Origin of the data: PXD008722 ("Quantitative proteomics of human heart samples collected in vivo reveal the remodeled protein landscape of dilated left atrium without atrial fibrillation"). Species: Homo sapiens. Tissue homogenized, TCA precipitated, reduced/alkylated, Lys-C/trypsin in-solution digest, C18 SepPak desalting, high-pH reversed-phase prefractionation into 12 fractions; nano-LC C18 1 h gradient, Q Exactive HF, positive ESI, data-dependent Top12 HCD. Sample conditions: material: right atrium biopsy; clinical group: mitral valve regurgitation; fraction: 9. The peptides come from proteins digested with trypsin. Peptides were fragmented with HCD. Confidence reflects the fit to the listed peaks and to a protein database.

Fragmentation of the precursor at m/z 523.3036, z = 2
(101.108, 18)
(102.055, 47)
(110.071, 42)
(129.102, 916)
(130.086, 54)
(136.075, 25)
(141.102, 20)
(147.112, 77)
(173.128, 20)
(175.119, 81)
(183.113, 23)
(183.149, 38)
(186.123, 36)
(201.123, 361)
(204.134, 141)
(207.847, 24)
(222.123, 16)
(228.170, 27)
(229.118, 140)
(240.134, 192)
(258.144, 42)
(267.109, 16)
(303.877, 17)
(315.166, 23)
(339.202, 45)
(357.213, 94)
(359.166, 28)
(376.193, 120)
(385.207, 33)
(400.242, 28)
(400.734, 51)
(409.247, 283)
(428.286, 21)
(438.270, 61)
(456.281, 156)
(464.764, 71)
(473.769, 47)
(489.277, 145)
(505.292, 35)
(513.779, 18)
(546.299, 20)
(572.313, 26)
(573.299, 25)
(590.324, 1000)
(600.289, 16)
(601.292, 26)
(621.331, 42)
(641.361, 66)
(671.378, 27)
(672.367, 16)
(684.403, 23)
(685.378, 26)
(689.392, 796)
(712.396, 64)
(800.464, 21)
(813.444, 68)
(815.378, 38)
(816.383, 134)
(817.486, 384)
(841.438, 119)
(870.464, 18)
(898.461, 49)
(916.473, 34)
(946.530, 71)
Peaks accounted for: y1 175.119, y3 376.193, y4 489.277, y5 590.324, y6 689.392, y7 817.486, y7++ 409.247, y8 946.530, y8++ 473.769, b2 229.118, b3 357.213, b4 456.281, y3-NH3 359.166, y5-H2O 572.313, y5-NH3 573.299, y6-H2O 671.378, y6-NH3 672.367, y7-NH3 800.464, y7-H2O++ 400.242, y7-NH3++ 400.734, y8-H2O++ 464.764, b3-H2O 339.202, b4-H2O 438.270, a2 201.123, a4 428.286, internal-KV 228.170, internal-EK-H2O 240.134, internal-EK 258.144, internal-ISN 315.166, immonium K 101.108, immonium E 102.055
Best hit: VEKVTISNR, probability 99%
Formula: C44H80N14O15
Calculated mass: 1044.5928 Da
Precursor mass error: -0.1 ppm
Explained intensity: 66%
Cleavages seen: 7 of 8
Precursor neutral mass: 1044.593 Da